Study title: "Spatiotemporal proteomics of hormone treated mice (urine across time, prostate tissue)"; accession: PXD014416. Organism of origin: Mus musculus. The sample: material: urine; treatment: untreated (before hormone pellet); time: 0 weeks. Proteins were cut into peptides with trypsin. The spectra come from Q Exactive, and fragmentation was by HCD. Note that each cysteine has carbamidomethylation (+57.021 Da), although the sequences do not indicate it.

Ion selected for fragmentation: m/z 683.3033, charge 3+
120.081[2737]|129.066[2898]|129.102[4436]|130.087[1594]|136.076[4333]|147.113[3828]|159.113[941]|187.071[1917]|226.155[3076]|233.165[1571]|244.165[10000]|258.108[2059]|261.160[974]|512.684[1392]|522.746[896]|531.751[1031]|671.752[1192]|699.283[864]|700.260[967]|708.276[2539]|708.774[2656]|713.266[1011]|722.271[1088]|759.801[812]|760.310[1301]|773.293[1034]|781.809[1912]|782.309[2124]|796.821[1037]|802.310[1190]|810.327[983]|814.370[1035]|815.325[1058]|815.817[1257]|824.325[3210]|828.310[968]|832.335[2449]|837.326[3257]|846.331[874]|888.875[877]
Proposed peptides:
  AGEYSVTYDGFNTFTIPK and a calcium ion in place of two protons (+37.947 Da), position not fixed by the fragments (confidence 0.40)
Labelled peaks:
120.081[2737] imm. F|129.066[2898] b2|129.102[4436] y1-H2O|130.087[1594] y1-NH3|136.076[4333] imm. Y|147.113[3828] y1|159.113[941] ?|187.071[1917] ?|226.155[3076] y2-H2O|233.165[1571] ?|244.165[10000] y2|258.108[2059] b3|261.160[974] ?|512.684[1392] ?|522.746[896] ?|531.751[1031] ?|671.752[1192] ?|699.283[864] ?|700.260[967] ?|708.276[2539] ?|708.774[2656] ?|713.266[1011] ?|722.271[1088] ?|759.801[812] ?|760.310[1301] ?|773.293[1034] ?|781.809[1912] ?|782.309[2124] ?|796.821[1037] ?|802.310[1190] ?|810.327[983] ?|814.370[1035] y14²⁺|815.325[1058] ?|815.817[1257] ?|824.325[3210] ?|828.310[968] ?|832.335[2449] ?|837.326[3257] ?|846.331[874] ?|888.875[877] ?